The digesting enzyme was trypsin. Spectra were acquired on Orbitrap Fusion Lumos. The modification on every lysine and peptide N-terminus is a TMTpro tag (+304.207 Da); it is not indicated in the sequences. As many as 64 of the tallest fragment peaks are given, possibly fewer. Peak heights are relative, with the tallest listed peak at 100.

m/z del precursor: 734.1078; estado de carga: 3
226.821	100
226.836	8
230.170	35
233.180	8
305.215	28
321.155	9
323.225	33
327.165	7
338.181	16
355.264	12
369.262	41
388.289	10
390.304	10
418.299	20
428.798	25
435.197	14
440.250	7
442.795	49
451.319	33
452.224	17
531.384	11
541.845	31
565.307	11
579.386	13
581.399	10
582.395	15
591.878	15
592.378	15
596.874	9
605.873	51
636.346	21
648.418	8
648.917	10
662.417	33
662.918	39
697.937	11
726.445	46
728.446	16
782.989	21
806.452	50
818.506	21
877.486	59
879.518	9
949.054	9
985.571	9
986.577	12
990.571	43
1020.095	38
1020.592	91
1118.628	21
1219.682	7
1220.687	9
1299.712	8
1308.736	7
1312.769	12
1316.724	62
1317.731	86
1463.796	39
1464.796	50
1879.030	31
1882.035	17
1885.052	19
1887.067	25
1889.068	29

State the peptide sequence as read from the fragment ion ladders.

At charge 3+, a precursor m/z of 734.1078 gives a neutral mass of 2199.302 Da.

The y series goes from the C-terminus, and its starting value is water plus a proton (19.018):
y2 338.181: +319.163 = perhaps R + Y (order unknown)
y3 452.224: +114.043 = N
y4 565.307: +113.083 = L/I
y5 636.346: +71.039 = A
y7 806.452: +170.106 = perhaps A + V, or G + L/I (order unknown)
y8 877.486: +71.034 = A
y9 990.571: +113.085 = L/I
y10 1118.628: +128.057 = Q
y11 1219.682: +101.054 = T
y12 1316.724: +97.042 = P
y13 1463.796: +147.072 = F
From the final y ion to the whole peptide (MH+): 736.51 = K(+304.21) with the terminal +304.21

These singly charged ions give only part of the sequence: KFPTQLA[170.106 Da]ALN[319.163 Da]. L stands for leucine or isoleucine, which have the same mass.

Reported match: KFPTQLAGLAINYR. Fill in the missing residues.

GL accounts for the 170.106 gap (calc. 170.106).
YR accounts for the 319.163 gap (calc. 319.164).
Calculated mass 2199.303 Da; observed 2199.302 Da.

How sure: firm, 99%
Peak annotations: 305.215 whole tag, 321.155 y2-NH3, 327.165 internal PTQ, 338.181 y2, 369.262 b1++, 435.197 y3-NH3, 440.250 internal PTQL, 442.795 b2++, 452.224 y3, 541.845 b4++, 565.307 y4, 596.874 b5-H2O++, 605.873 b5++, 636.346 y5, 662.417 b6++, 662.918 b6++ 13C, 697.937 b7++, 726.445 b8++, 782.989 b9++, 806.452 y7, 818.506 b10++, 877.486 y8, 990.571 y9, 1118.628 y10, 1219.682 y11, 1220.687 y11 13C, 1299.712 y12-NH3, 1316.724 y12, 1317.731 y12 13C, 1463.796 y13, 1464.796 y13 13C